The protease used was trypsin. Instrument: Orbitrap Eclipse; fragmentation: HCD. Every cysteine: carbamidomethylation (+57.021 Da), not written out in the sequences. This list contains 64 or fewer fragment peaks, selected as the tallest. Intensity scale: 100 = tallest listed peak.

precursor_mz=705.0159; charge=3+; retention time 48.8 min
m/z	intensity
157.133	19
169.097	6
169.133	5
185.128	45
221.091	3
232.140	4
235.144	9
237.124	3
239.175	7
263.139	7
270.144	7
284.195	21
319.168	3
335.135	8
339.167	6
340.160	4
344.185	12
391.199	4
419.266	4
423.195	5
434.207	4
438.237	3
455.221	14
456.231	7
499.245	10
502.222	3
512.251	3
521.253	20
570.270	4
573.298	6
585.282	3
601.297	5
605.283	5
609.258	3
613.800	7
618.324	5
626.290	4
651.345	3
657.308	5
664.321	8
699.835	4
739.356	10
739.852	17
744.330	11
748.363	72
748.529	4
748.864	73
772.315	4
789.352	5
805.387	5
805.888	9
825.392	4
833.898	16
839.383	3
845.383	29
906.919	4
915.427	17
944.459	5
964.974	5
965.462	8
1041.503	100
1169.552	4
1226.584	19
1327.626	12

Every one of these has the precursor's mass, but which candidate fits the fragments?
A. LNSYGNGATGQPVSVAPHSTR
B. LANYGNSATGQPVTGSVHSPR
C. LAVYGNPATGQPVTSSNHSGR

LAVYGNPATGQPVTSSNHSGR, option C. A count of matched b and y ions gives 1 for A, 2 for B and 26 for C.

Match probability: 99%
Identified fragments: {"a(2)+": 157.133, "internal PA": 169.097, "b(2)+": 185.128, "internal YG": 221.091, "y(2)+": 232.140, "internal VY-CO": 235.144, "internal VY": 263.139, "internal PAT": 270.144, "b(3)+": 284.195, "y(3)+": 319.168, "internal YGN": 335.135, "internal GNPA": 340.160, "internal AVYG": 391.199, "y(8)++": 423.195, "internal PATGQ": 455.221, "y(4)+": 456.231, "y(10)-H2O++": 512.251, "y(10)++": 521.253, "y(5)+": 570.270, "y(11)++": 585.282, "b(6)-NH3+": 601.297, "y(12)-NH3++": 605.283, "y(12)++": 613.800, "b(6)+": 618.324, "y(6)+": 657.308, "y(13)++": 664.321, "y(14)++": 699.835, "y(15)-H2O++": 739.356, "y(15)-NH3++": 739.852, "y(7)+": 744.330, "y(15)++": 748.363, "y(15)++ M+1": 748.864, "y(16)++": 805.387, "y(16)++ M+1": 805.888, "y(17)-NH3++": 825.392, "y(17)++": 833.898, "y(8)+": 845.383, "y(18)-NH3++": 906.919, "y(18)++": 915.427, "y(9)+": 944.459, "y(19)++": 964.974, "y(10)+": 1041.503, "y(11)+": 1169.552, "y(12)+": 1226.584, "y(13)+": 1327.626}